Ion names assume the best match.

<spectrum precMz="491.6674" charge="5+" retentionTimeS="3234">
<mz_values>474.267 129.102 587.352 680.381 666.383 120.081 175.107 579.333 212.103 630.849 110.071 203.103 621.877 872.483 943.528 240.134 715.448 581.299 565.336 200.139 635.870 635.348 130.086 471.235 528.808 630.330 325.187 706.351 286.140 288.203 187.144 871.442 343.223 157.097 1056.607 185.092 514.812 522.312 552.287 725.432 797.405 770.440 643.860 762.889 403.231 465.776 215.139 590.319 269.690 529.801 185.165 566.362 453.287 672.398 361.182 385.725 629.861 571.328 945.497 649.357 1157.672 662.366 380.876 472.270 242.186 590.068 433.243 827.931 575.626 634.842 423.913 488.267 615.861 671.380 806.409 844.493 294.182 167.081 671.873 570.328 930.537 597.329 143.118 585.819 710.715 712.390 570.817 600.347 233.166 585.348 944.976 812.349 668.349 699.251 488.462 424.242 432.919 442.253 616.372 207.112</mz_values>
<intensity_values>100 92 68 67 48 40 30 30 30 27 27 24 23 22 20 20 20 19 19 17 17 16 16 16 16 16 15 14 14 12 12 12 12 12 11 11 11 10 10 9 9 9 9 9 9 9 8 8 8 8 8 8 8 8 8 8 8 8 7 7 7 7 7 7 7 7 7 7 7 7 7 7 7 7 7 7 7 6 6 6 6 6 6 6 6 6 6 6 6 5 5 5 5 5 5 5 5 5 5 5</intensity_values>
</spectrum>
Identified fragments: y2 = 288.203, y3 = 403.231, y4 = 474.267, y5 = 587.352, y5(2+) = 294.182, y6 = 715.448, y8 = 930.537, y8(2+) = 465.776, y9(2+) = 522.312, y11(2+) = 643.860, y12(2+) = 712.390, y15(2+) = 827.931, y15(3+) = 552.287, y16(2+) = 871.442, y16(3+) = 581.299, y17(2+) = 944.976, y17(3+) = 630.330, y19(3+) = 710.715, b2 = 212.103, b3 = 325.187, b4 = 453.287, b5 = 566.362, b13(2+) = 706.351, b13(3+) = 471.235, b14(2+) = 762.889, b15(2+) = 806.409, y5-17 = 570.328, y10-18(2+) = 570.817, y11-18(2+) = 634.842, y11-17(2+) = 635.348, b15-18(2+) = 797.405, precursor-17(5+) = 488.267, immonium H = 110.071, immonium F = 120.081
Proposed peptides:
  PNIKIFSGSSHQDLSQKIADRL, 99%
Theoretical neutral mass: 2453.3027 Da
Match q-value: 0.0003
Precursor neutral mass: 2453.301 Da

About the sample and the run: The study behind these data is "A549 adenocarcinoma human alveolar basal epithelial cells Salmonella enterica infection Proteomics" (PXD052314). Species listed for the study: Escherichia coli and Homo sapiens. Enzyme field: none; sample not digested. The fragmentation method was HCD, and the measurements were made on Orbitrap Exploris 480.